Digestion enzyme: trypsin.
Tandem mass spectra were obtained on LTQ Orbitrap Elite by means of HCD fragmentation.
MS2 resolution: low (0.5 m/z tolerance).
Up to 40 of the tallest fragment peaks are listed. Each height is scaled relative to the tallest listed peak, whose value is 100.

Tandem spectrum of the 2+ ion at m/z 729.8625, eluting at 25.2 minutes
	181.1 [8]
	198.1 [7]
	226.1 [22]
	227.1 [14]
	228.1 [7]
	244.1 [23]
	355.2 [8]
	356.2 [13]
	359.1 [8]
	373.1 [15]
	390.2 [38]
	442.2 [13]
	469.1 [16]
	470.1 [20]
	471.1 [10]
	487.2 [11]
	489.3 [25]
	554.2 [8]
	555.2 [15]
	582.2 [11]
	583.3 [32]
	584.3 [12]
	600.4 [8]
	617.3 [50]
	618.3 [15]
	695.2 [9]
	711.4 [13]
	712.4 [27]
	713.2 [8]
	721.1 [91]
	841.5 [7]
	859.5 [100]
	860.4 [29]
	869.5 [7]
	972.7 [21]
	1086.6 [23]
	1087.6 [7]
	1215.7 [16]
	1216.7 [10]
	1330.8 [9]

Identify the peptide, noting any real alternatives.
QDENIEIQVGSAR
Assignment confidence: 0.99
Could also be: none in contention

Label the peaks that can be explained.
859.5 y8; 721.1 precursor-18(2+); 617.3 y6; 390.2 y4; 583.3 b5-17; 860.4 y8 iso1; 712.4 b6-17 or y7-18; 489.3 y5; 244.1 b2; 1086.6 y10; 226.1 b2-18; 972.7 y9; 470.1 b4-17; 469.1 b4-18; 1215.7 y11; 373.1 b3; 618.3 y6 iso1; 356.2 b3-17; 584.3 b5-17 iso1; 487.2 b4; 582.2 b5-18; 1216.7 y11 iso1; 1330.8 y12; 355.2 b3-18; 1087.6 y10 iso1; 841.5 y8-18

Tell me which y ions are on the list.
y4, y5, y6, y8, y9, y10, y11 and y12.

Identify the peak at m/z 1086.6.
The signal at m/z 1086.6 is annotated y10: the last 10 residues (NIEIQVGSAR), charge 1+.